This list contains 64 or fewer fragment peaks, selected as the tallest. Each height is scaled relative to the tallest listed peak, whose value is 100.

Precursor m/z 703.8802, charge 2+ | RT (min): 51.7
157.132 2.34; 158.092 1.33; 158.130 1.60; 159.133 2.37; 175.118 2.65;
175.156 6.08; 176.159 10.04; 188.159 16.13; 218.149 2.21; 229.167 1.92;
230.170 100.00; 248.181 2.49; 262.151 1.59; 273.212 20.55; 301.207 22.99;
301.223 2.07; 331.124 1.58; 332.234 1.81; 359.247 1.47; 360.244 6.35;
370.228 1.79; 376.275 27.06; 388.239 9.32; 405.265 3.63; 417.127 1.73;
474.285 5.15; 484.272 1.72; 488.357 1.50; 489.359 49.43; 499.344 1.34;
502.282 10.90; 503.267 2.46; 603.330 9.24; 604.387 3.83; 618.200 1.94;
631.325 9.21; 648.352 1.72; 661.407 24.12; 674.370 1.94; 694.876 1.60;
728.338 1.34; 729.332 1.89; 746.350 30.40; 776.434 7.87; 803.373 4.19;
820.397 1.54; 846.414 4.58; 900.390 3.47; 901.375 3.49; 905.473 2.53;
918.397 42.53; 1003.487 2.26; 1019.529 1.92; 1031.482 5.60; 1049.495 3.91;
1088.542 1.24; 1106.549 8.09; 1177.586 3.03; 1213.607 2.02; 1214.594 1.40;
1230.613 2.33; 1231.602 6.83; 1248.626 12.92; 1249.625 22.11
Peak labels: 376.275 -> y1 +K[+229.1629], 489.359 -> y2 +I, 604.387 -> y3 +D, 661.407 -> y4 +G, 776.434 -> y5 +D, 905.473 -> y6 +E, 1106.549 -> y8 +SN, 301.207 -> b1 +[+229.1629]-A, 388.239 -> b2 +S, 502.282 -> b3 +N, 631.325 -> b4 +E, 746.350 -> b5 +D, 803.373 -> b6 +G, 918.397 -> b7 +D, 1031.482 -> b8 +I, 359.247 -> y1-NH3, 1088.542 -> y8-H2O, 370.228 -> b2-H2O, 484.272 -> b3-H2O, 728.338 -> b5-H2O, 900.390 -> b7-H2O, 901.375 -> b7-NH3, 273.212 -> a1, 360.244 -> a2, 474.285 -> a3, 603.330 -> a4, 1003.487 -> a8, 694.876 -> parent-H2O^2+, 331.124 -> int(SNE), 417.127 -> int(EDGD), 230.170 -> whole tag
Proposed peptide: [+229.1629]-ASNEDGDIK[+229.1629]
Certainty: near certain, 99%
Modified residues: a TMT 6/10/11-plex tag on the N-terminus and a TMT 6/10/11-plex tag on K9 | Formula: C53[13C]8H101N13[15N]2O22 | Share of listed intensity explained: 76% | Cleavages seen: 8 of 8 | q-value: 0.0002 | Taxon: Homo sapiens | Neutral mass: 1405.746 Da | Stretches of unproven order: none

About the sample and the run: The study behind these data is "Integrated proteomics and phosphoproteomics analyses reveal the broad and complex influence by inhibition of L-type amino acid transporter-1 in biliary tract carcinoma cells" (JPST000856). Origin (species): Homo sapiens. The sample: strain: KKU-100; material: biliary tract cancer cells; extract: whole proteome. Peptides were generated by digestion with trypsin. Spectra from Q Exactive.